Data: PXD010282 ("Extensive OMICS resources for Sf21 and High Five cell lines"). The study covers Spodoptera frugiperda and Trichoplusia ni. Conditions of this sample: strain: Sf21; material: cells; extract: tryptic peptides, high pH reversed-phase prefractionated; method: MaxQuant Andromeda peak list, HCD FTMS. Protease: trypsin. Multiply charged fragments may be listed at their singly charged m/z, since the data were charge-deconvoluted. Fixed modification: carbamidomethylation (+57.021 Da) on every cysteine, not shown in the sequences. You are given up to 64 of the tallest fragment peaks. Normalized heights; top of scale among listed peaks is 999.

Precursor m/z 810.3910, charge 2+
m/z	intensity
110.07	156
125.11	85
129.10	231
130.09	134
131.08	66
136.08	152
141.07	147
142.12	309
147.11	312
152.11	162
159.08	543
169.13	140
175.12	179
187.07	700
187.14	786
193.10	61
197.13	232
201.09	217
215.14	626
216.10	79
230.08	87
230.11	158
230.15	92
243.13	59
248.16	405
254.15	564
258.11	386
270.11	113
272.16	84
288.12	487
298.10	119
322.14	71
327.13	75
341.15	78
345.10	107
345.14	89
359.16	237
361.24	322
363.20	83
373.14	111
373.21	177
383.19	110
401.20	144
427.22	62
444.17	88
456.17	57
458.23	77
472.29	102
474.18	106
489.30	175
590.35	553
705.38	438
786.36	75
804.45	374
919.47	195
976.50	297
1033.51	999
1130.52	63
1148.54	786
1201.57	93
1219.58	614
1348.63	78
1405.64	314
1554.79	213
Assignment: LTGEADGGDVDTQLTK
Probability: 99%
Calculated mass: 1618.7686 Da; Share of listed intensity explained: 84%; Bond coverage: 14 of 15; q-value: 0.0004; Observed mass: 1618.767 Da
Annotation:
- 129.10: y1-H2O
- 130.09: y1-NH3
- 131.08: internal TG-CO
- 141.07: internal TG-H2O
- 147.11: y1
- 159.08: internal TG
- 187.07: internal GE
- 187.14: a2
- 197.13: b2-H2O
- 201.09: internal EA
- 215.14: b2
- 230.08: internal DGG
- 230.11: internal TQ
- 230.15: y2-H2O
- 248.16: y2
- 254.15: b3-H2O
- 258.11: internal GEA
- 270.11: internal TGE-H2O
- 272.16: b3
- 288.12: internal TGE
- 327.13: internal DTQ-H2O
- 345.10: internal DGGD
- 345.14: internal DTQ
- 359.16: internal TGEA
- 361.24: y3
- 373.14: internal GEAD
- 373.21: a4
- 383.19: b4-H2O
- 401.20: b4
- 458.23: internal DTQL
- 489.30: y4
- 590.35: y5
- 705.38: y6
- 804.45: y7
- 919.47: y8
- 976.50: y9
- 1033.51: y10
- 1148.54: y11
- 1201.57: y12-H2O
- 1219.58: y12
- 1348.63: y13
- 1405.64: y14